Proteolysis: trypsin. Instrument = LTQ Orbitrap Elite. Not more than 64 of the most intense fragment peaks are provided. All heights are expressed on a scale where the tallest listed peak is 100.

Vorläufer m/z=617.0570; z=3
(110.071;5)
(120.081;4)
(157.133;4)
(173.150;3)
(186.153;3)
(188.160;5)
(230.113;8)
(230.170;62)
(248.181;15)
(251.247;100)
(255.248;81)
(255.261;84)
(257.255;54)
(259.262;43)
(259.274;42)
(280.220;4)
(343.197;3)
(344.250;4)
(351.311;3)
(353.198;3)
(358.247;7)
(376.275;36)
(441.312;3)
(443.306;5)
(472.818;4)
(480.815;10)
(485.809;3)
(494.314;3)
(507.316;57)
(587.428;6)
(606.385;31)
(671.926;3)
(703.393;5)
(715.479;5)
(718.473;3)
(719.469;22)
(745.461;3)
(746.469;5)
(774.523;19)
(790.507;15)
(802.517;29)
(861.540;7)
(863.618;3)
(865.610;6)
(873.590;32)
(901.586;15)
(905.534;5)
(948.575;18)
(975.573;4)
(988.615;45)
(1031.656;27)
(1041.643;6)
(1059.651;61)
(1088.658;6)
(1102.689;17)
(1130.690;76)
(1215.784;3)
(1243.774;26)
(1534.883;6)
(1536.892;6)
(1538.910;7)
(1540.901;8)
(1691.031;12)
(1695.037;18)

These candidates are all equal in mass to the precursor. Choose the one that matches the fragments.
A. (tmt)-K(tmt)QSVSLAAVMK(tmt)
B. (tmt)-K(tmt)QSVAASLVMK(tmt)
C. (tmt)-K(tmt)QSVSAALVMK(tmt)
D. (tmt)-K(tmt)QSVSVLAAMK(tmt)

Answer: C

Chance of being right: 99%
Identified fragments: int SAA = 230.11, intact tag = 230.17, int SAAL = 343.20, b2++ = 358.25, y1+ = 376.28, b5-H2O++ = 485.81, y2+ = 507.32, b1+ = 587.43, y3+ = 606.39, b9++ = 671.93, b2+ = 715.48, y4+ = 719.47, a3+ = 774.52, y5+ = 790.51, b3+ = 802.52, y6+ = 861.54, a4+ = 873.59, b4+ = 901.59, y7+ = 948.58, b5+ = 988.62, a6+ = 1031.66, b6-H2O+ = 1041.64, b6+ = 1059.65, b7+ = 1130.69, a8+ = 1215.78, b8+ = 1243.77